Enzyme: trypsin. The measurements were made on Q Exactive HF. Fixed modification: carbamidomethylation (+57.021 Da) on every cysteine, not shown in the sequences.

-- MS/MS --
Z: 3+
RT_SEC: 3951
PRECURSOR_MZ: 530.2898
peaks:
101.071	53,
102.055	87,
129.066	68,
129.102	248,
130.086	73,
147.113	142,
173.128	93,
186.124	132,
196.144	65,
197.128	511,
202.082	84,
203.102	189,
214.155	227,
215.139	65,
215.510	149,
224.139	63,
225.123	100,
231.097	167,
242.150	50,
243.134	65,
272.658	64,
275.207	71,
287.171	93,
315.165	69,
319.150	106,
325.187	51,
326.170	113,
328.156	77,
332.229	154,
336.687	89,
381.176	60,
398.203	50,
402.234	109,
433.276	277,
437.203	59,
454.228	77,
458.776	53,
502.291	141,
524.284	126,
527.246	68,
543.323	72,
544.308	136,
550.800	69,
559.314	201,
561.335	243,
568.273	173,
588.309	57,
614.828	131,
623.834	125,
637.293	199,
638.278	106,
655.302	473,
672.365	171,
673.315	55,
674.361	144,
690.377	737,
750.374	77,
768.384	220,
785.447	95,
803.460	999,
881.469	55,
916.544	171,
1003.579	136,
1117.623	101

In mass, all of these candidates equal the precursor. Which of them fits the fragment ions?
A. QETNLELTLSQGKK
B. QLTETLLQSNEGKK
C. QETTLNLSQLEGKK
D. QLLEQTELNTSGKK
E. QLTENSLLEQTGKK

Choice E (QLTENSLLEQTGKK). How many b and y ions does each candidate match? 5 for A, 8 for B, 3 for C, 5 for D and 18 for E.

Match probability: 99%
Matched peaks:
147.113  y1
275.207  y2
332.229  y3
433.276  y4
561.335  y5
690.377  y6
803.460  y7
402.234  y7++
916.544  y8
458.776  y8++
1003.579  y9
502.291  y9++
1117.623  y10
559.314  y10++
623.834  y11++
674.361  y12++
242.150  b2
673.315  b6
129.102  y1-H2O
130.086  y1-NH3
543.323  y5-H2O
544.308  y5-NH3
272.658  y5-NH3++
672.365  y6-H2O
336.687  y6-H2O++
785.447  y7-H2O
550.800  y10-NH3++
614.828  y11-H2O++
224.139  b2-H2O
225.123  b2-NH3
325.187  b3-H2O
326.170  b3-NH3
454.228  b4-H2O
568.273  b5-H2O
655.302  b6-H2O
768.384  b7-H2O
881.469  b8-H2O
101.071  a1
214.155  a2
524.284  precursor-H2O+++
186.124  int(GK)
197.128  int(LT-H2O)
202.082  int(NS)
203.102  int(TE-CO)
215.139  int(LT)
231.097  int(TE)
243.134  int(LE)
287.171  int(TGK)
315.165  int(NSL)
102.055  imm(E)